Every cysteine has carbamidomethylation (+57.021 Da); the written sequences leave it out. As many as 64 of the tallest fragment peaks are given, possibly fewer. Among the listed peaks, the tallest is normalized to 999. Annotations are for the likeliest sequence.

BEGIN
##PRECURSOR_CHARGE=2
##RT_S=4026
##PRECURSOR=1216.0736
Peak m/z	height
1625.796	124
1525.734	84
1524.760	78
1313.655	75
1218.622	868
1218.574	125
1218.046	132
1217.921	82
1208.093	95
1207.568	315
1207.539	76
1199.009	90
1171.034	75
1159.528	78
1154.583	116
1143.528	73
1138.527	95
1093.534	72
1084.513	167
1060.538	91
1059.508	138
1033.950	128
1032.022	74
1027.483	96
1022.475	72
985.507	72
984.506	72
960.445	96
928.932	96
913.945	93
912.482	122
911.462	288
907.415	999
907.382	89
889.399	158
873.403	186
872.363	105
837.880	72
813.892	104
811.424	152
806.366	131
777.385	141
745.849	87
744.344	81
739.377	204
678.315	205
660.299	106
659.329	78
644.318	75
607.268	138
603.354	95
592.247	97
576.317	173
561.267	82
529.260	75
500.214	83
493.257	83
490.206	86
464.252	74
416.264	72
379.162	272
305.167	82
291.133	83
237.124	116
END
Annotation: 237.124 a2, 379.162 b3, 576.317 y5, 607.268 b5, 660.299 b6-H2O, 678.315 b6, 739.377 y6, 806.366 b7, 889.399 b8-H2O, 907.415 b8, 911.462 y8, 1154.583 y11, 1207.568 p-NH3++, 1524.760 y15, 1625.796 y16
Peptide call: TYNIDAQTPDSAATATAYLCGVK (prob. 0.90)
Modifications: only the fixed ones
Calculated mass: 2430.1373 Da
Intensity explained: 39%
Bond coverage: 9 of 22
Measured neutral mass: 2430.133 Da
Residues the ladder does not order: T1-N3, I4-D5, P9-A12, A13-A15, T16-A17, L19-K23

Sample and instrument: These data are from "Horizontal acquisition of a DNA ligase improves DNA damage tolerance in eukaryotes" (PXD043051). Sample from Adineta vaga. Experimental condition: material: whole animal soluble protein extract. The protein sample was treated with trypsin for digestion. Data were collected on timsTOF Pro.